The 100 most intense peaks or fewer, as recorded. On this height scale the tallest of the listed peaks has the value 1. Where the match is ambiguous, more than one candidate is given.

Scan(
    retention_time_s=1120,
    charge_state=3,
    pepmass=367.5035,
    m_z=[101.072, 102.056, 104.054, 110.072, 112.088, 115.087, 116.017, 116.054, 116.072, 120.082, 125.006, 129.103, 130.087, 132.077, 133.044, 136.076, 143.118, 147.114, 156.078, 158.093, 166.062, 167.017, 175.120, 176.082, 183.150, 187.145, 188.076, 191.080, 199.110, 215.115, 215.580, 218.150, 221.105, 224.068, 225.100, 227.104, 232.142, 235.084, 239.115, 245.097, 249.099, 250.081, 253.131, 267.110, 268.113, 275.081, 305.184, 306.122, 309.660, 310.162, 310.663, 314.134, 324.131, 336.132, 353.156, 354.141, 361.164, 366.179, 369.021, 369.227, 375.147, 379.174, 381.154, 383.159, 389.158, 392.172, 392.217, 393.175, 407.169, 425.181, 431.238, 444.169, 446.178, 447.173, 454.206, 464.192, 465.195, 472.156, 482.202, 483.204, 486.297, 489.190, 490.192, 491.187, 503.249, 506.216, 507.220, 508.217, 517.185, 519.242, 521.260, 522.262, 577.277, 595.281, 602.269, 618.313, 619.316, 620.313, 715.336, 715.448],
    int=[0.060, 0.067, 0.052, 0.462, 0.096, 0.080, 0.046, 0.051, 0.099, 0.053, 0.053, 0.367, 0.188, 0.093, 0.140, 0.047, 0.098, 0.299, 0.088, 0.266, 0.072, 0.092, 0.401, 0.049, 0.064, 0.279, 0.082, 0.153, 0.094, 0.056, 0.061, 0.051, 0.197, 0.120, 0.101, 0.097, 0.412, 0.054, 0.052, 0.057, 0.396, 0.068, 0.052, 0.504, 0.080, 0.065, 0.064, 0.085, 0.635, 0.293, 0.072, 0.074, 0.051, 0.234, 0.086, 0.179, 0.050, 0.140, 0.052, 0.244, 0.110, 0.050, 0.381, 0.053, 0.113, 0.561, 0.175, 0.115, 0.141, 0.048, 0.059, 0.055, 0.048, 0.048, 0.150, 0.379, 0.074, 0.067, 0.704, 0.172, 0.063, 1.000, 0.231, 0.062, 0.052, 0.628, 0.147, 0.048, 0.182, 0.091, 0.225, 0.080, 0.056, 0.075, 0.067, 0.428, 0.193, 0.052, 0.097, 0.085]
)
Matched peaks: 175.120 [y1+], 232.142 [y2+], 392.172 [y3+], 506.216 [y4+], 267.110 [b2+], 354.141 [b3+], 425.181 [b4+], 482.202 [b5+], 595.281 [b6+], 158.093 [y1-NH3+], 215.115 [y2-NH3+], 375.147 [y3-NH3+], 188.076 [y3-NH3++], 489.190 [y4-NH3+], 245.097 [y4-NH3++], 602.269 [y5-NH3+], 249.099 [b2-H2O+], 336.132 [b3-H2O+], 407.169 [b4-H2O+], 464.192 [b5-H2O+], 577.277 [b6-H2O+], 102.056 [a1+], 239.115 [a2+], 454.206 [a5+], 225.100 [int(HS)], 275.081 [int(NC[+57.0215])], 353.156 [int(HSAG)], 110.072 [imm(H)], 112.088 [imm(R-NH3)], 133.044 [imm(C(cam))], 268.113 [b2+ isotope], 393.175 [y3+ isotope], 465.195 [b5-H2O+ isotope], 483.204 [b5+ isotope], 490.192 [y4-NH3+ isotope], 507.220 [y4+ isotope]
First choice: EHSAGLNC[+57.0215]GR
Probability: 99%
Competing matches: nothing close
PTMs: carbamidomethylation on C8
Formula: C42H69N17O16S
Precursor error: +5.2 ppm
Protein: Malate synthase (MLS1, Q5APD2)
Location: 275-284
Precursor neutral mass: 1099.489 Da
Order not shown by the fragments: E1-H2

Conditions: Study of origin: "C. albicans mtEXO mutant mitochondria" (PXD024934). Species: Candida albicans. Sample conditions: material: isolated mitochondria; extract: FASP trypsin digest. Proteolytic enzyme: trypsin. Instrument: LTQ Orbitrap Elite; fragmentation: HCD.